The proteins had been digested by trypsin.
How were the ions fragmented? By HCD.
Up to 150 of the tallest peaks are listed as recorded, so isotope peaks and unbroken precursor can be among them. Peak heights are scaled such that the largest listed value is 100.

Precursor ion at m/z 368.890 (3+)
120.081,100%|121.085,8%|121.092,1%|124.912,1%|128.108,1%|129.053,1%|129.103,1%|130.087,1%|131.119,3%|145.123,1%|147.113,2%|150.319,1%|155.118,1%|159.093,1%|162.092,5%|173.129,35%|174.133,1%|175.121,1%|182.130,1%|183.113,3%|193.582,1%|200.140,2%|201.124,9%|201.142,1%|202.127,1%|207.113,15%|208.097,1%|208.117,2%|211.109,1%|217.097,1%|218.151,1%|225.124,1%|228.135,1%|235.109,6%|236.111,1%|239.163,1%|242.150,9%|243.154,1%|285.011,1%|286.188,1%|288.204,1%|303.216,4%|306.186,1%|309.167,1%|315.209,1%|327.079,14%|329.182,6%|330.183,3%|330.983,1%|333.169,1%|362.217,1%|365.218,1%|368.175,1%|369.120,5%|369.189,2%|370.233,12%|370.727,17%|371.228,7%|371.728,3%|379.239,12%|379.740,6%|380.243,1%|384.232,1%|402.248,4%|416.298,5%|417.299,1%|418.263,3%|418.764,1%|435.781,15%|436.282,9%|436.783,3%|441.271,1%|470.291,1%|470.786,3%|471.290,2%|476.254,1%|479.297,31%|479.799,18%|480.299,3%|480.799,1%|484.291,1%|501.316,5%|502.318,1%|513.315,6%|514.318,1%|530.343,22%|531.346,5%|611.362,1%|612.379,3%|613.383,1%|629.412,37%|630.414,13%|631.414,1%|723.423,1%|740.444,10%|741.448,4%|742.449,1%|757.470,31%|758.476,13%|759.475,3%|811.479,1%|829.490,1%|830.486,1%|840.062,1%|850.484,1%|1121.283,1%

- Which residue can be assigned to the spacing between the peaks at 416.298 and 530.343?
  The gap equals 114.045 and corresponds to asparagine (N), which has a residue mass of 114.043.

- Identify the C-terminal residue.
  K, lysine.

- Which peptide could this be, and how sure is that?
  FSLQVNIRK [99%]

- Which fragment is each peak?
  120.08 [immonium F] | 121.09 [immonium F isotope] | 129.10 [y1-H2O] | 130.09 [y1-NH3] | 147.11 [y1] | 173.13 [int SL-CO] | 174.13 [int SL-CO isotope] | 183.11 [int SL-H2O] | 200.14 [y3-NH3++] | 201.12 [int SL] | 202.13 [int SL isotope] | 207.11 [a2] | 208.12 [a2 isotope] | 217.10 [b2-H2O] | 228.14 [int QV] | 235.11 [b2] | 236.11 [b2 isotope] | 242.15 [int LQ] | 243.15 [int LQ isotope] | 286.19 [y2-NH3] | 303.22 [y2] | 315.21 [y5++] | 329.18 [int SLQ] | 330.18 [int SLQ isotope] | 370.73 [y6-NH3++] | 371.23 [y6-NH3++ isotope] | 371.73 [y6-NH3++ 2nd isotope] | 379.24 [y6++] | 379.74 [y6++ isotope] | 380.24 [y6++ 2nd isotope] | 416.30 [y3] | 417.30 [y3 isotope] | 435.78 [y7++] | 436.28 [y7++ isotope] | 436.78 [y7++ 2nd isotope] | 470.29 [y8-H2O++] | 470.79 [y8-NH3++] | 471.29 [y8-NH3++ isotope] | 476.25 [b4] | 479.30 [y8++] | 479.80 [y8++ isotope] | 480.30 [y8++ 2nd isotope] | 480.80 [y8++ 3rd isotope] | 513.32 [y4-NH3] | 514.32 [y4-NH3 isotope] | 530.34 [y4] | 531.35 [y4 isotope] | 612.38 [y5-NH3] | 613.38 [y5-NH3 isotope] | 629.41 [y5] | 630.41 [y5 isotope] | 631.41 [y5 2nd isotope] | 740.44 [y6-NH3] | 741.45 [y6-NH3 isotope] | 742.45 [y6-NH3 2nd isotope] | 757.47 [y6] | 758.48 [y6 isotope] | 759.48 [y6 2nd isotope]

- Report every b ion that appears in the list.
  b2 and b4.

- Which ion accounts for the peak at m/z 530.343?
  m/z 530.343 is assigned as y4, that is, the last 4 residues (NIRK), charge 1+.

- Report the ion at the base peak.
  Assignment for m/z 120.081: immonium F, i.e. the immonium ion of phenylalanine.